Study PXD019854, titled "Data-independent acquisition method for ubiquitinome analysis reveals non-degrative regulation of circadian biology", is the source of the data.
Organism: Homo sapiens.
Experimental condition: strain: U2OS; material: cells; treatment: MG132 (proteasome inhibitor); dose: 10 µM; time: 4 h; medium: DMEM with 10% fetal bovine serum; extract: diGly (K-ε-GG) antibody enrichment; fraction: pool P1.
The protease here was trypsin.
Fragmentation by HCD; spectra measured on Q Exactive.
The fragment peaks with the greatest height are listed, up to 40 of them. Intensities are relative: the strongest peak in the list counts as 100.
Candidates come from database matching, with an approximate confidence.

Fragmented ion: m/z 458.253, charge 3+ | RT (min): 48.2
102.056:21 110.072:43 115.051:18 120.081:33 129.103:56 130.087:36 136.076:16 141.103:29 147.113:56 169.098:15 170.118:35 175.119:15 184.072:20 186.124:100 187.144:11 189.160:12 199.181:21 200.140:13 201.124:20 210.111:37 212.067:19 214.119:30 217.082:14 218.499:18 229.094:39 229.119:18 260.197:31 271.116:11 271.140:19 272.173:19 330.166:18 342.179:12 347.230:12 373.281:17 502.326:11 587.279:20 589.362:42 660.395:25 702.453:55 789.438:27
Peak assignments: 147.113 is y1 +K, 260.197 is y2 +L, 373.281 is y3 +L, 187.144 is y3++, 502.326 is y4 +E, 589.362 is y5 +S, 660.395 is y6 +A, 789.438 is y7 +E, 229.094 is b2 +NN, 342.179 is b3 +I, 129.103 is y1-H2O, 130.087 is y1-NH3, 212.067 is b2-NH3, 330.166 is internal SEL, 102.056 is immonium E
Top hit: NNIK(+114.04)EASELLK
Match probability: 99%
Modified residues: a diglycine remnant of ubiquitin on K4
Elemental formula: C58H101N17O21
Bond coverage: 9 of 10
Taxon: Homo sapiens
Precursor neutral mass: 1371.737 Da
Stretches of unproven order: none